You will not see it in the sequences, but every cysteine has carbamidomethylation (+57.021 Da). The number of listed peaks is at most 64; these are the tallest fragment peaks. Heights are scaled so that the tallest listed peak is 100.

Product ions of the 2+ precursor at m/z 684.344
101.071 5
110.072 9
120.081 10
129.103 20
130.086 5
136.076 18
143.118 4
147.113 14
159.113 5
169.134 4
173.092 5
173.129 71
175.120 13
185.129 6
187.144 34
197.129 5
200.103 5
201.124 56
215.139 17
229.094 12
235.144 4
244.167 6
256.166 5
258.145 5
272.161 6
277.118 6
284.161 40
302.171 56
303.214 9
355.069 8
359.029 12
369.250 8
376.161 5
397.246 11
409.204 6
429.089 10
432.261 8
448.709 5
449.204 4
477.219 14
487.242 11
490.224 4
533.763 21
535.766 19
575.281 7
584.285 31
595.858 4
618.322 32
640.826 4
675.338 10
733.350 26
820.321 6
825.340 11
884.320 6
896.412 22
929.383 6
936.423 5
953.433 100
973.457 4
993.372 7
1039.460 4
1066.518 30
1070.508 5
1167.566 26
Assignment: SLTLGYDGEERK [secure]
Mods: none; Molecular formula: C58H94N16O22; Explained intensity: 74%; Backbone bonds with an ion: 10 of 11; Protein: beta-ketoacyl-[acyl-carrier-protein] synthase III (KAS, D8LRQ3); Organism: Ectocarpus siliculosus; Neutral mass: 1366.673 Da
Interpreted peaks: 129.103 -> y1-H2O, 130.086 -> y1-NH3, 136.076 -> imm. Y, 147.113 -> y1, 173.129 -> a2, 187.144 -> int(LT-CO), 197.129 -> int(LT-H2O), 201.124 -> b2, 215.139 -> int(LT), 272.161 -> int(TLG), 284.161 -> b3-H2O, 302.171 -> b3, 303.214 -> y2, 397.246 -> b4-H2O, 432.261 -> y3, 448.709 -> y7 2+, 449.204 -> int(LGYD), 477.219 -> y8 2+, 533.763 -> y9 2+, 575.281 -> y10-H2O 2+, 584.285 -> y10 2+, 618.322 -> y5, 640.826 -> y11 2+, 675.338 -> parent-H2O 2+, 733.350 -> y6, 896.412 -> y7, 936.423 -> b9, 953.433 -> y8, 1066.518 -> y9, 1167.566 -> y10

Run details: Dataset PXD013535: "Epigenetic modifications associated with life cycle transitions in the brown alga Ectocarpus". Sampled organism(s): Ectocarpus siliculosus. Sample details: strain: Ec32; material: histones from isolated nuclei; extract: acid-extracted histones, SDS-PAGE gel band, protease digest. The sample was digested using trypsin. The measurements used Q Exactive HF-X as the mass spectrometer and HCD for fragmentation.